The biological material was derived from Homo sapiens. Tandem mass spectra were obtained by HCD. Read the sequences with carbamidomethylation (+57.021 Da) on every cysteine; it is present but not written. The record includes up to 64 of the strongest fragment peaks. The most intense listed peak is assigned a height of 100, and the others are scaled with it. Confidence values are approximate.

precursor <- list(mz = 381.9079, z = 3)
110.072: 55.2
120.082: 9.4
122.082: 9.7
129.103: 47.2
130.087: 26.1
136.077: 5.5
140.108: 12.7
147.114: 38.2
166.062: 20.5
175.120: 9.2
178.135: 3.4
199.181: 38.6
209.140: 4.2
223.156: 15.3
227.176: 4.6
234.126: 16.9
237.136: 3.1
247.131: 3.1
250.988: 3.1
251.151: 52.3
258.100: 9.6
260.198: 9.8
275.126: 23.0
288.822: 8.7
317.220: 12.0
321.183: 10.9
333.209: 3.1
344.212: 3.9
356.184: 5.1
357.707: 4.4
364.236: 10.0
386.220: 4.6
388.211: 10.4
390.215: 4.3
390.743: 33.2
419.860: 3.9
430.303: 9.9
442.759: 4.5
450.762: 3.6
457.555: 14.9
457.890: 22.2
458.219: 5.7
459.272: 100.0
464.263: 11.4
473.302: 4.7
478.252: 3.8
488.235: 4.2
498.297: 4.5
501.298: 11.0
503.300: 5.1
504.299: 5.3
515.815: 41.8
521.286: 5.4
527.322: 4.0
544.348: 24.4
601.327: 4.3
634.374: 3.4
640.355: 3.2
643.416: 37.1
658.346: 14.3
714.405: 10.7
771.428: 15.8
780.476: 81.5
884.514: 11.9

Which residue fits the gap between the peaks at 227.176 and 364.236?
Observed difference: 137.060. Matching residue: histidine (H). Residue mass: 137.059.

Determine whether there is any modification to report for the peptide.
No, none.

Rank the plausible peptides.
ILHHVNIGLK, very strong

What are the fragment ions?
147.114 y1 | 260.198 y2 | 317.220 y3 | 430.303 y4 | 544.348 y5 | 643.416 y6 | 780.476 y7 | 390.743 y7(2+) | 459.272 y8(2+) | 515.815 y9(2+) | 344.212 y9(3+) | 227.176 b2 | 364.236 b3 | 501.298 b4 | 251.151 b4(2+) | 714.405 b6 | 357.707 b6(2+) | 884.514 b8 | 442.759 b8(2+) | 129.103 y1-H2O | 130.087 y1-NH3 | 527.322 y5-NH3 | 450.762 y8-NH3(2+) | 199.181 a2 | 473.302 a4 | 209.140 internal HV-CO | 237.136 internal HV | 247.131 internal HH-CO | 275.126 internal HH | 388.211 internal LHH | 464.263 internal HVNI | 488.235 internal HHVN | 110.072 imm. H